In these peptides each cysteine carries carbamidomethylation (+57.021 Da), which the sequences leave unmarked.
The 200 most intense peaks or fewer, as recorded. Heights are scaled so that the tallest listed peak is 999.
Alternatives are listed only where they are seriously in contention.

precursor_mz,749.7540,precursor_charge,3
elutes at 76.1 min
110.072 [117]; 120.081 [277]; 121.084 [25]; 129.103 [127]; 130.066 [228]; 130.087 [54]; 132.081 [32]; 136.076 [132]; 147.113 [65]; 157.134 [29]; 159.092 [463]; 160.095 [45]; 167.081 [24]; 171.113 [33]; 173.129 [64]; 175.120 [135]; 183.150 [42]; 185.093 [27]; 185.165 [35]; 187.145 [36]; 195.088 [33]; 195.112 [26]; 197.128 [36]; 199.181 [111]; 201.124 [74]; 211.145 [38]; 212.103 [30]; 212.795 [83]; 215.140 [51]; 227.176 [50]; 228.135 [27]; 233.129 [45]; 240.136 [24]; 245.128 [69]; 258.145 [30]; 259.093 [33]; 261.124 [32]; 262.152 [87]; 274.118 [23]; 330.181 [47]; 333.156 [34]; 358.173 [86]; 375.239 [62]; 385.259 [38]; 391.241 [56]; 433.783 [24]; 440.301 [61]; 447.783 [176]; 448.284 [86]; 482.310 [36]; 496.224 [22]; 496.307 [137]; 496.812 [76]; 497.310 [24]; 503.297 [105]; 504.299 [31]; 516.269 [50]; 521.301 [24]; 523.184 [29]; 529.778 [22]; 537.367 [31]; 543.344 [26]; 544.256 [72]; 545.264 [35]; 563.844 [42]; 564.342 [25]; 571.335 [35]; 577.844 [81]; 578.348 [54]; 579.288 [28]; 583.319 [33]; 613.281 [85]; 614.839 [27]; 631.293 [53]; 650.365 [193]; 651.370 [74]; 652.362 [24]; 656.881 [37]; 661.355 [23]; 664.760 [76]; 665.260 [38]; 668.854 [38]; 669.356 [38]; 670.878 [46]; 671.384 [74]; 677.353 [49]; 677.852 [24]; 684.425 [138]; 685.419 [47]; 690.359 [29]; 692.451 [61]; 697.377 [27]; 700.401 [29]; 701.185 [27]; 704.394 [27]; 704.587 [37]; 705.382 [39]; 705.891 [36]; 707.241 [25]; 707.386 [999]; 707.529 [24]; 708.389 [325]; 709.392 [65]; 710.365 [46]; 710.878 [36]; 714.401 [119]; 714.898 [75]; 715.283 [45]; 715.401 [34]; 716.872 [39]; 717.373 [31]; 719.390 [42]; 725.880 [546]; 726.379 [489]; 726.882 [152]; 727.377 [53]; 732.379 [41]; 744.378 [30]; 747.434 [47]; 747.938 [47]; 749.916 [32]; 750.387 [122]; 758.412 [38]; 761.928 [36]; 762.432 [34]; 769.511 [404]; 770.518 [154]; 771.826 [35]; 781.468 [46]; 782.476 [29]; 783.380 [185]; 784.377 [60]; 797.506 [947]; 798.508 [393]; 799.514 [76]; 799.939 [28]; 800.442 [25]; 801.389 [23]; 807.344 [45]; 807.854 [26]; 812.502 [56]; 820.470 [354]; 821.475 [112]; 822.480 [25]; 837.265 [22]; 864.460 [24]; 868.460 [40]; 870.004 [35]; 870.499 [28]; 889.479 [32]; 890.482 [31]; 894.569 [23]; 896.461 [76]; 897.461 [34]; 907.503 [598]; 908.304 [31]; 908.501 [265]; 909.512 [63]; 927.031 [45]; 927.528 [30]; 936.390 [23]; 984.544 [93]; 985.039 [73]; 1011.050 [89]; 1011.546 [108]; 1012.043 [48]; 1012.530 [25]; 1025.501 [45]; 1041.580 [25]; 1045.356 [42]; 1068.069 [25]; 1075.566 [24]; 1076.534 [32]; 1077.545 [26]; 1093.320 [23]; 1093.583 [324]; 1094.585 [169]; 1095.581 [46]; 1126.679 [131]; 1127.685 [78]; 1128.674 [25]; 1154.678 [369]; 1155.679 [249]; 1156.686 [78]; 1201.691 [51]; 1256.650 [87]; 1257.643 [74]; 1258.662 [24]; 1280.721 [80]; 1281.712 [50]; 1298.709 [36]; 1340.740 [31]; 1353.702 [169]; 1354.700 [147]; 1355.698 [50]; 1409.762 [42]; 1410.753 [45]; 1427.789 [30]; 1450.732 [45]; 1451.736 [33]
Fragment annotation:
175.120: y(1) +R
262.152: y(2) +S
375.239: y(3) +I
503.297: y(4) +Q
650.365: y(5) +F
707.386: y(6) +G
820.470: y(7) +L
907.503: y(8) +S
1093.583: y(9) +W
1256.650: y(10) +Y
1353.702: y(11) +P
677.353: y(11) 2+
725.880: y(12) 2+ +P
1011.050: y(17) 2+
227.176: b(2) +LI
440.301: b(4) +GR
684.425: b(6) +PF
797.506: b(7) +I
894.569: b(8) +P
447.783: b(8) 2+
496.307: b(9) 2+ +P
1154.678: b(10) +Y
577.844: b(10) 2+
670.878: b(11) 2+ +W
1427.789: b(12) +S
714.401: b(12) 2+
245.128: y(2)-NH3
690.359: y(6)-NH3
1075.566: y(9)-H2O
716.872: y(12)-H2O 2+
1410.753: b(12)-NH3
761.928: b(13)-H2O 2+
984.544: b(17)-H2O 2+
199.181: a(2)
769.511: a(7)
1126.679: a(10)
171.113: internal-IG
173.129: internal-SL-CO
183.150: internal-IP-CO
195.112: internal-PP
201.124: internal-SL
211.145: internal-IP
233.129: internal-PY-CO
240.136: internal-SLG-H2O
258.145: internal-SLG
261.124: internal-PY
274.118: internal-WS
333.156: internal-GFQ
544.256: internal-PPYW
631.293: internal-PPYWS
744.378: internal-PPYWSL
120.081: imm F
136.076: imm Y
159.092: imm W
121.084: imm F 13C
160.095: imm W 13C
448.284: b(8) 2+ 13C
496.812: b(9) 2+ 13C
497.310: b(9) 2+ 13C2
504.299: y(4) 13C
545.264: internal-PPYW 13C
578.348: b(10) 2+ 13C
651.370: y(5) 13C
671.384: b(11) 2+ 13C
677.852: y(11) 2+ 13C
708.389: y(6) 13C
709.392: y(6) 13C2
714.898: b(12) 2+ 13C
715.401: b(12) 2+ 13C2
717.373: y(12)-H2O 2+ 13C
726.379: y(12) 2+ 13C
726.882: y(12) 2+ 13C2
727.377: y(12) 2+ 13C3
762.432: b(13)-H2O 2+ 13C
770.518: a(7) 13C
798.508: b(7) 13C
799.514: b(7) 13C2
821.475: y(7) 13C
822.480: y(7) 13C2
908.501: y(8) 13C
909.512: y(8) 13C2
985.039: b(17)-H2O 2+ 13C
1011.546: y(17) 2+ 13C
1012.043: y(17) 2+ 13C2
1094.585: y(9) 13C
1095.581: y(9) 13C2
1127.685: a(10) 13C
1155.679: b(10) 13C
1156.686: b(10) 13C2
1257.643: y(10) 13C
1354.700: y(11) 13C
1355.698: y(11) 13C2
Ranked matches:
1. LIGRPFIPPYWSLGFQISR, firm
Modified residues: none | Elemental formula: C110H163N27O24 | Matched intensity: 73% | Backbone bonds with an ion: 15 of 18 | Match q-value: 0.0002 | Protein: Sucrase-isomaltase, intestinal (si, A0AC58HWA7) | Precursor neutral mass: 2246.240 Da

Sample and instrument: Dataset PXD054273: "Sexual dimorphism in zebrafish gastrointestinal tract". Species sampled: Danio rerio. Sample details: material: gastrointestinal tract. The digestion used trypsin. Instrument: Q Exactive HF; fragmentation: HCD.